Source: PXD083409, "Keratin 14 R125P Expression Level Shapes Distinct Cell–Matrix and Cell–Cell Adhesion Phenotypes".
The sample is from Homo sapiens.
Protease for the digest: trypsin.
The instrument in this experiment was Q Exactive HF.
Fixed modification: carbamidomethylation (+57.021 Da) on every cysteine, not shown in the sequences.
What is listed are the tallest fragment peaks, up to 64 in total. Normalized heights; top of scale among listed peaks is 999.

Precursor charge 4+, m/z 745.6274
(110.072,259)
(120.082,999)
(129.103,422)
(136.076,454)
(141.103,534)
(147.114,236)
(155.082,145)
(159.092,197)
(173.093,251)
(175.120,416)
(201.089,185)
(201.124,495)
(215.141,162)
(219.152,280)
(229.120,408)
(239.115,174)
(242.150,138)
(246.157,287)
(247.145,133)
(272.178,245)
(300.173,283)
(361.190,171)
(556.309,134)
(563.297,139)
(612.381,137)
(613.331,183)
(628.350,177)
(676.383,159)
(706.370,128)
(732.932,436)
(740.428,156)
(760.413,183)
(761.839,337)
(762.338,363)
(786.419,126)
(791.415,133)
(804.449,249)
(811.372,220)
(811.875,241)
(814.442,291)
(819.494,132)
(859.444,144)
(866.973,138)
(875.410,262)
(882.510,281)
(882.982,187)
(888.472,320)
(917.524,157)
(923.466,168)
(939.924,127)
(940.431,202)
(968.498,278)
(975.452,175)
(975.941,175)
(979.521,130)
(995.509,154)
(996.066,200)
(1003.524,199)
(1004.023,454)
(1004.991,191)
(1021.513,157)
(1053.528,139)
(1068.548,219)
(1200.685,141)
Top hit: THLLSAAQGHM[+15.9949]DEDVQEALLQIIQM[+15.9949]R (fairly confident, 90%)
Modifications: oxidation on M11 and oxidation on M25
Formula: C125H207N37O43S2
Calculated monoisotopic mass: 2978.4590 Da
Explained intensity: 23%
Species: Homo sapiens
Observed mass: 2978.480 Da
Order not fixed by the main ion series: T1-H2, L3-D14, I23-M25
Fragment ions: y1 +R = 175.120 | y4 +IQM[+15.9949] = 563.297 | y5 +I = 676.383 | y6 +Q = 804.449 | y7 +L = 917.524 | b2 +TH = 239.115 | b14²⁺ = 761.839 | b15²⁺ +V = 811.372 | b16²⁺ +Q = 875.410 | b17²⁺ +E = 939.924 | b18²⁺ +A = 975.452 | immonium H = 110.072 | b14²⁺ isotope = 762.338 | b15²⁺ isotope = 811.875 | b17²⁺ isotope = 940.431